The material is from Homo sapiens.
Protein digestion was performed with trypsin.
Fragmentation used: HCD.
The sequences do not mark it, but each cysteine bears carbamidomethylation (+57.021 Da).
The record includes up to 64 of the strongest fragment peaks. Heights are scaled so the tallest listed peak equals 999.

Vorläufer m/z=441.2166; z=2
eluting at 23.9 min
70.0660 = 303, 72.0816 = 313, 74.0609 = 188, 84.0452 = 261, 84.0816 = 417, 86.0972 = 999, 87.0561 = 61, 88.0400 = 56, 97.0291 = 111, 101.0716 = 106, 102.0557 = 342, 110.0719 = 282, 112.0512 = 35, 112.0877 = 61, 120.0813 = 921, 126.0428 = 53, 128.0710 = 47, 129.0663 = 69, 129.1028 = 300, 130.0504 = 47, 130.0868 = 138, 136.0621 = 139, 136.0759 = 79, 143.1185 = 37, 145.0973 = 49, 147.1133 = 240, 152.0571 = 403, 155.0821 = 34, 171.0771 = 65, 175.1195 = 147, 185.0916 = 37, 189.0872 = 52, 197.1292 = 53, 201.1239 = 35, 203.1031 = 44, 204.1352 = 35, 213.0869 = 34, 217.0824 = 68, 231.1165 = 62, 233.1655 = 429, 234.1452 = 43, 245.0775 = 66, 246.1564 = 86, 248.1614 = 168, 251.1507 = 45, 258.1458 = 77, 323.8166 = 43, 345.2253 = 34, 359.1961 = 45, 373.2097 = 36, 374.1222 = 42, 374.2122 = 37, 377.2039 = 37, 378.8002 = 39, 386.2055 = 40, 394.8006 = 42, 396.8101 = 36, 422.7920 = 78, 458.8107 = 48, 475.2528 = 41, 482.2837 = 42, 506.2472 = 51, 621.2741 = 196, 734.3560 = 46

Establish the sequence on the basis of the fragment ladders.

The neutral mass calculated from the precursor m/z 441.2166 and charge 2+ is 880.419 Da.

y series, read from the C-terminus, starting from water plus a proton (19.018):
y1 147.1133: +128.0955 = K
y2 248.1614: +101.0481 = T
y3 377.2039: +129.0425 = E
y4 506.2472: +129.0433 = E
y5 621.2741: +115.0269 = D
y6 734.3560: +113.0819 = L/I
Delta (MH+ - last y): 147.07 = F

The peptide that matches is FIDEETK, with a calculated mass of 880.418 Da. Caveat: nothing in these steps tells L from I.

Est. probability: 0.99
Fragment assignments: imm. T 74.0609 | imm. E-H2O 84.0452 | imm. K-NH3 84.0816 | imm. L/I 86.0972 | imm. D 88.0400 | imm. E 102.0557 | imm. F 120.0813 | y1-H2O 129.1028 | y1-NH3 130.0868 | y1 147.1133 | a2 233.1655 | y2 248.1614 | y3-H2O 359.1961 | int. DEE 374.1222 | y3 377.2039 | y4 506.2472 | y5 621.2741 | y6 734.3560